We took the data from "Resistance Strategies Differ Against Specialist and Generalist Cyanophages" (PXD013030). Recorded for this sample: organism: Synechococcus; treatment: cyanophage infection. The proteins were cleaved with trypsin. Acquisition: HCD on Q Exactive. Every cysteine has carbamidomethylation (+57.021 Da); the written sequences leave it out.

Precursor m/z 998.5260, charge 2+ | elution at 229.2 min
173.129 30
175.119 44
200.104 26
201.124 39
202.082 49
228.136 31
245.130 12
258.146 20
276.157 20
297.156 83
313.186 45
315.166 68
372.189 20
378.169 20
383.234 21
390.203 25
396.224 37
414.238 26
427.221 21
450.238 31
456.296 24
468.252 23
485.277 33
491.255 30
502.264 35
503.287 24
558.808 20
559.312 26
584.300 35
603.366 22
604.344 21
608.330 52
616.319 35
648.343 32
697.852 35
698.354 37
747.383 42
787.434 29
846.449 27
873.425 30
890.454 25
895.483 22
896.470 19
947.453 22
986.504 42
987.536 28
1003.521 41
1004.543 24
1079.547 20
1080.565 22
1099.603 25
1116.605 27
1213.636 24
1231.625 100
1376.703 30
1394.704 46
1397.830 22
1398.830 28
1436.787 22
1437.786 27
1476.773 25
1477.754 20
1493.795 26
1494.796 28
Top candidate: QALTAYNQLLDYVINSLG (prob. 99%)
Mods: none
Calculated monoisotopic mass: 1995.0313 Da
Error: +3.1 ppm
Matched intensity: 50%
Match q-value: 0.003
Observed mass: 1995.037 Da
Order taken from the database: Q1-A2, N7-Q8, S16-G18
Peak identities: 200.10 (b2); 258.15 (y3-H2O); 276.16 (y3); 297.16 (INS-H2O internal); 313.19 (b3); 315.17 (INS internal); 372.19 (y4-H2O); 378.17 (DYV internal); 390.20 (y4); 396.22 (b4-H2O); 414.24 (b4); 468.25 (b5-NH3); 485.28 (b5); 491.26 (LDYV internal); 503.29 (y5); 648.34 (b6); 873.43 (b8-NH3); 890.45 (b8); 986.50 (b9-NH3); 1003.52 (b9); 1099.60 (b10-NH3); 1116.61 (b10); 1213.64 (b11-H2O); 1231.63 (b11); 1376.70 (b12-H2O); 1394.70 (b12); 1476.77 (b13-NH3); 1493.80 (b13); 1494.80 (b13 M+1)